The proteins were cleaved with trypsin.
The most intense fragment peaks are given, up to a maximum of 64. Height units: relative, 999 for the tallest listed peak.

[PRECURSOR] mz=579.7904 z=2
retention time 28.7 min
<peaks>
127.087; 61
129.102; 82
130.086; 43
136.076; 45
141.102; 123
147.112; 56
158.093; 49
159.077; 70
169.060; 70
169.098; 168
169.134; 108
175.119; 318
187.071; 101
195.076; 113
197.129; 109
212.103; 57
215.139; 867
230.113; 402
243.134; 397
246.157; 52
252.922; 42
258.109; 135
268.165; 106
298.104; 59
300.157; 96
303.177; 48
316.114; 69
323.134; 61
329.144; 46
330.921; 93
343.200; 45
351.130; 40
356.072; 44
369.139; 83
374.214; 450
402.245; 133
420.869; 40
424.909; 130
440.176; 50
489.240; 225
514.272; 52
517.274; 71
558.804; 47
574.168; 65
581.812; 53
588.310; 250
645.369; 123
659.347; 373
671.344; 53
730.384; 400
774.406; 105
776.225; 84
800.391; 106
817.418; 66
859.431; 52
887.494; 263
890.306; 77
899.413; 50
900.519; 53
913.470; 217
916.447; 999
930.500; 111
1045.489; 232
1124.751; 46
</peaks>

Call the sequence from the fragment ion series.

The precursor's neutral mass is 1157.566 Da, given m/z 579.7904 and charge 2+.

Series: y; read from: C-terminus; start: water plus a proton (19.018):
y1 175.119: +156.101 = R
y2 246.157: +71.038 = A
y3 374.214: +128.057 = Q
y4 489.240: +115.026 = D
y5 588.310: +99.070 = V
y6 659.347: +71.037 = A
y7 730.384: +71.037 = A
y8 859.431: +129.047 = E
y9 916.447: +57.016 = G
y10 1045.489: +129.042 = E
Step from the last y ion to MH+: 113.08 = L/I

b series (read from the N-terminus; start 1.007, a proton):
b2 243.134: +242.127 = a gap that may be E + L/I, or K + N (this step gives no order)
b3 300.157: +57.023 = G

The peptide matched here is IEGEAAVDQAR; its mass is calculated as 1157.568 Da. The steps do not tell L from I, so the letters chosen there are not shown by the ladders.

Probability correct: 0.99
Assigned peaks: 916.447: y9, 215.139: a2, 374.214: y3, 730.384: y7, 243.134: b2, 659.347: y6, 175.119: y1, 588.310: y5, 1045.489: y10, 489.240: y4, 258.109: int. GEA, 187.071: int. EG, 300.157: b3, 169.060: int. EG-18, 159.077: int. EG-28, 316.114: int. EGE, 298.104: int. EGE-18, 859.431: y8, 246.157: y2, 899.413: y9-17, 158.093: y1-17, 329.144: int. GEAA